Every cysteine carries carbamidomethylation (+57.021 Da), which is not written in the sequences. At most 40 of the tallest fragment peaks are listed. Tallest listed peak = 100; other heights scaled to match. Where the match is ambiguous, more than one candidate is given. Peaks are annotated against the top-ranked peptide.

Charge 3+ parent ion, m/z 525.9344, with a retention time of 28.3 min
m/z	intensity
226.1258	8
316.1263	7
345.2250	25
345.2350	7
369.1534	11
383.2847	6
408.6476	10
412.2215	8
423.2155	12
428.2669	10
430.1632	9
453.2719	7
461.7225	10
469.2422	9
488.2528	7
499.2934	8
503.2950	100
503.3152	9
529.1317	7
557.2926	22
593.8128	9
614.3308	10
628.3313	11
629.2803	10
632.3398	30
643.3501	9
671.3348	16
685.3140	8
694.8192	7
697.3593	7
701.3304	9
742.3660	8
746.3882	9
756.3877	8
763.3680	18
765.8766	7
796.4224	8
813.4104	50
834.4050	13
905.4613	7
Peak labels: y3 at 345.23, b5 at 430.16, y5 at 503.30, y6-H2O at 614.33, y6 at 632.34, b7 at 671.33, b15++ at 701.33, b8 at 742.37, y7 at 763.37, b9 at 813.41, y8 at 834.41, y9 at 905.46
Candidate: GGAEDKIAAMESAGIR
Match probability: 0.99
Modifications: none
Matched intensity: 54%
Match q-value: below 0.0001

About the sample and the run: Source organism: Brucella abortus. Protein digestion was performed with trypsin. The mass spectrometer was timsTOF Pro.